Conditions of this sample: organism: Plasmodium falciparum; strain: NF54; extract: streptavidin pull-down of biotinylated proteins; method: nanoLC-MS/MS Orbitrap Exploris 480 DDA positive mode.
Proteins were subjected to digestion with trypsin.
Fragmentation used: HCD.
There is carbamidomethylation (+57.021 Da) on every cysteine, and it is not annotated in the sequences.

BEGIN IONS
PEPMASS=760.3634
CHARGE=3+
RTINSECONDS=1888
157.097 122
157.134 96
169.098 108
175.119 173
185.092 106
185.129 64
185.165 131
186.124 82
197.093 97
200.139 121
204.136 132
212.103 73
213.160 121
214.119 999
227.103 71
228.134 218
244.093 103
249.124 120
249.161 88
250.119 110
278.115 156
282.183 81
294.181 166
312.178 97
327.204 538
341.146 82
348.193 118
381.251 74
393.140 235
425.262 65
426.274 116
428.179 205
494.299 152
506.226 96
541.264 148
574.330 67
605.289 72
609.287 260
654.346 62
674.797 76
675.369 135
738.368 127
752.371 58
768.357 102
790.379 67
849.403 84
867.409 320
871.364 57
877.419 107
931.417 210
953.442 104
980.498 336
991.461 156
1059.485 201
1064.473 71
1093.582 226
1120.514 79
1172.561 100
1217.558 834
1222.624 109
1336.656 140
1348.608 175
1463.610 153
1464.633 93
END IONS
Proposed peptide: VNIVINYDMPENSDSYLHR (0.99)
Mods: none
Matched intensity: 58%
Cleavages seen: 14 of 18
Order taken from the database: V1-N2, I5-Y7, S15-Y16
Fragment matches: 175.119 = y1 +R; 312.178 = y2 +H; 425.262 = y3 +L; 675.369 = y5 +SY; 790.379 = y6 +D; 877.419 = y7 +S; 991.461 = y8 +N; 1120.514 = y9 +E; 1217.558 = y10 +P; 609.287 = y10²⁺; 1348.608 = y11 +M; 674.797 = y11²⁺; 1463.610 = y12 +D; 214.119 = b2 +VN; 327.204 = b3 +I; 426.274 = b4 +V; 197.093 = b2-NH3; 186.124 = a2; 185.165 = internal-IV-CO; 200.139 = internal-NI-CO; 213.160 = internal-IV; 227.103 = internal-PE; 228.134 = internal-NI; 244.093 = internal-EN; 250.119 = internal-NY-CO; 278.115 = internal-NY; 341.146 = internal-PEN; 393.140 = internal-NYD; 428.179 = internal-PENS; 506.226 = internal-INYD